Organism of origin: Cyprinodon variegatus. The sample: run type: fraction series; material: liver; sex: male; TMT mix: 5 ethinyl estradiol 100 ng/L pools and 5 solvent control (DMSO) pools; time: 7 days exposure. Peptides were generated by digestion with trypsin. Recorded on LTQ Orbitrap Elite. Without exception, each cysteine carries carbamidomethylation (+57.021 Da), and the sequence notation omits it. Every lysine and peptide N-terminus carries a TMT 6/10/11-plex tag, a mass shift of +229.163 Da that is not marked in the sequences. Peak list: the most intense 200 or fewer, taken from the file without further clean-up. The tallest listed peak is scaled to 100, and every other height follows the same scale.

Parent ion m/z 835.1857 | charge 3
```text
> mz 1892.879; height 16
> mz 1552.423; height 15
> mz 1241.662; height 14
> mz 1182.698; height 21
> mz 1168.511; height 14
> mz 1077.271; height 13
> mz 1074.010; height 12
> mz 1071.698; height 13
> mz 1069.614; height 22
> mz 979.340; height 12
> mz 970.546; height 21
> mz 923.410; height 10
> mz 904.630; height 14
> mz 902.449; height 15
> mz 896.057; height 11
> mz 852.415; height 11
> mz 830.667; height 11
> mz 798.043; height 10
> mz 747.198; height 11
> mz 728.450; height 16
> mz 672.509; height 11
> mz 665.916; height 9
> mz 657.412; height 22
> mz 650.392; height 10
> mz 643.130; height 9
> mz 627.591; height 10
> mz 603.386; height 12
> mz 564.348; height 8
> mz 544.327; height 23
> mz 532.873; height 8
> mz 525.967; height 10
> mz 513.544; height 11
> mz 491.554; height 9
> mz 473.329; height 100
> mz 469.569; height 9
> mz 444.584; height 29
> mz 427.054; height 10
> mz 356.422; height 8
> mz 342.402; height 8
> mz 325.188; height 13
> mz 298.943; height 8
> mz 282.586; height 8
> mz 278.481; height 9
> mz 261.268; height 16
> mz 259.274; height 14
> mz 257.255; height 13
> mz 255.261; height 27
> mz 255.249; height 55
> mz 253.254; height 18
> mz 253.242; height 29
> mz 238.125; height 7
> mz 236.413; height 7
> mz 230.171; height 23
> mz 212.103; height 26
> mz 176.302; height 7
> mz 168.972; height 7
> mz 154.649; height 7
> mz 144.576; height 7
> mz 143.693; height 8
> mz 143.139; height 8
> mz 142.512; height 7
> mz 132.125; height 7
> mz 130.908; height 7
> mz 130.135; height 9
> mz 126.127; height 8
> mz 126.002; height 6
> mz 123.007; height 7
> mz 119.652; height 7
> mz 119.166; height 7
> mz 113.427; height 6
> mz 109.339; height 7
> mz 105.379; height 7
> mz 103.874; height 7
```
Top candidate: GGVTIAQGGVLPNIQAVLLPK
Conf.: 90%
Next best: none
Formula: C109[13C]8H201N27[15N]2O30; Intensity explained: 28%; Observed mass: 2502.535 Da; Termini: one end was not made by the enzyme; Order not shown by the fragments: G1-T4, Q7-G9, P12-L19, P20-K21
Assigned peaks: tag reporter = 126.127 | tag reporter = 130.135 | whole tag = 230.171 | internal-LPN = 325.188 | y2 = 473.329 | b4 = 544.327 | b5 = 657.412 | b6 = 728.450 | b9 = 970.546 | b10 = 1069.614 | b11 = 1182.698